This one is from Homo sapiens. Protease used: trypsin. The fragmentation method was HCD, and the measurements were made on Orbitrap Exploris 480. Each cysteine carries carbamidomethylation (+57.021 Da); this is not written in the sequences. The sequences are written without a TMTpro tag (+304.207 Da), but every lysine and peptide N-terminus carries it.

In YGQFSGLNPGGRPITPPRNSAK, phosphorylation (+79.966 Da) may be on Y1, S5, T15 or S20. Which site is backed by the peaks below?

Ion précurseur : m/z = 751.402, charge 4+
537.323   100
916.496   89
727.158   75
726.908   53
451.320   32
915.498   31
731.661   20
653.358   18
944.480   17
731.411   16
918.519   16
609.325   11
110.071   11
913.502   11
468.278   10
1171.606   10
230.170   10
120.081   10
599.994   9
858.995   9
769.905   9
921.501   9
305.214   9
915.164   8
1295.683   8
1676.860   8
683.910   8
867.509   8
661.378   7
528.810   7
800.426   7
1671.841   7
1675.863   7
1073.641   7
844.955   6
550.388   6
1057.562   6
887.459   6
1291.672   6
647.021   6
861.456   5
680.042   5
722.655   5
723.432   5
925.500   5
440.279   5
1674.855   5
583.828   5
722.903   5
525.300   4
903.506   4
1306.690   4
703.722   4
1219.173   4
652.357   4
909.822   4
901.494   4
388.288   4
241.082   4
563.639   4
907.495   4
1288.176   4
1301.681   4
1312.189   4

Looking at y7^2+ at 537.323, y4 at 723.432 and y7 at 1073.641, the match is with T15, not with S20. Putting the modification on T15 matches b12^2+ at 769.905, b6 at 944.480 and b8 at 1171.606; putting it on S5 does not. Localization to T15 is in line with b3 at 653.358, y14^2+ at 916.496 and b6 at 944.480; localization to Y1 is not. The location is T15: YGQFSGLNPGGRPIT[+79.9663]PPRNSAK.

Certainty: confident
Assignments: 120.08 (Imm-F), 305.21 (intact tag), 440.28 (a1), 451.32 (y1), 468.28 (b1), 525.30 (b2), 528.81 (y7-NH3^2+), 537.32 (y7^2+), 653.36 (b3), 683.91 (y10-H3PO4^2+), 723.43 (y4), 726.91 (precursor-H3PO4^4+), 727.16 (precursor-H3PO4^4+ iso1), 769.91 (b12^2+), 800.43 (b4), 867.51 (y14-H3PO4^2+), 887.46 (b5), 907.50 (y14-H2O^2+), 916.50 (y14^2+), 944.48 (b6), 1057.56 (b7), 1073.64 (y7), 1171.61 (b8), 1219.17 (y21-H3PO4^2+)